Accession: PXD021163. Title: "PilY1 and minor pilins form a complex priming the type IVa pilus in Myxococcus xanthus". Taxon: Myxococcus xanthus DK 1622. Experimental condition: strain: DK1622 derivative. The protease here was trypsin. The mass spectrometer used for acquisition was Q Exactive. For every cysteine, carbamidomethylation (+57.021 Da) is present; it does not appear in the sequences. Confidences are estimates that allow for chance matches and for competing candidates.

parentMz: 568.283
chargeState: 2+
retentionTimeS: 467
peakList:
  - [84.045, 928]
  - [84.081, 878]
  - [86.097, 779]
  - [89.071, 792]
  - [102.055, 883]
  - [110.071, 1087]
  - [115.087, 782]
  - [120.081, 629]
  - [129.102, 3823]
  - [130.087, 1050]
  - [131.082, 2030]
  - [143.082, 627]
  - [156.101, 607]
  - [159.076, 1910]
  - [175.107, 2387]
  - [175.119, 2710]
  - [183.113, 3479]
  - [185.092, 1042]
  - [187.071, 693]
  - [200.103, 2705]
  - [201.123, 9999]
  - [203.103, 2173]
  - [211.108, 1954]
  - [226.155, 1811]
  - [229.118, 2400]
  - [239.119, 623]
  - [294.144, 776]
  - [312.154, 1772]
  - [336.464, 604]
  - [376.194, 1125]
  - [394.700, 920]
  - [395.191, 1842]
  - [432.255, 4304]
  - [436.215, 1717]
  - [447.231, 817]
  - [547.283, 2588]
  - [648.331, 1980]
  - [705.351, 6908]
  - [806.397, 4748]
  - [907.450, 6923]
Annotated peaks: 201.123 is a2 | 907.450 is y9 | 705.351 is y7 | 806.397 is y8 | 432.255 is y4 | 175.119 is y1 | 547.283 is y5 | 229.118 is b2 | 175.107 is TT-CO internal | 203.103 is TT internal | 131.082 is TG-CO internal | 648.331 is y6 | 211.108 is b2-H2O | 159.076 is TG internal | 395.191 is y8-NH3^2 | 312.154 is b3-H2O | 185.092 is TT-H2O internal | 84.045 is E-H2O immonium | 394.700 is y8-H2O^2 | 102.055 is a1
Best candidate: EVTTGTDGTVR
Confidence in the match: secure, 99%
Other candidates: n/a
PTMs: none
Theoretical neutral mass: 1134.5517 Da
Matched intensity: 70%
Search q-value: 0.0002
From protein: Uncharacterized protein (MXAN_4441, Q1D411)
Precursor neutral mass: 1134.551 Da
Stretches of unproven order: E1-V2, G8-V10